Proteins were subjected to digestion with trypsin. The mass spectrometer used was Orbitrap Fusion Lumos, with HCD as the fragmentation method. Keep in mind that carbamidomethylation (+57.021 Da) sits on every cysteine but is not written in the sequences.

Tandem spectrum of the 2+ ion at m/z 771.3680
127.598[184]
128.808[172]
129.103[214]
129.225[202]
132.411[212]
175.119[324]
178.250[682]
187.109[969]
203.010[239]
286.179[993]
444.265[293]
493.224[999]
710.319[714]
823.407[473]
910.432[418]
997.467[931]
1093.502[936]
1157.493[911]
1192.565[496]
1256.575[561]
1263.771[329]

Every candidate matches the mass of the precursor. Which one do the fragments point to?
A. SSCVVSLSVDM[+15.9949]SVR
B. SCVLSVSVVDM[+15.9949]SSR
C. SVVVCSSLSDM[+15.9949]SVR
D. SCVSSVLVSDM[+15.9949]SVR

The peptide is SVVVCSSLSDM[+15.9949]SVR (C). Totals of matched b and y ions: 1 for A, 2 for B, 9 for C and 2 for D.

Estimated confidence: 99%
Explained peaks:
  175.12 y1
  187.11 b2
  286.18 b3
  710.32 y6
  823.41 y7
  910.43 y8
  997.47 y9
  1093.50 y10-CH4SO
  1157.49 y10
  1192.57 y11-CH4SO
  1256.58 y11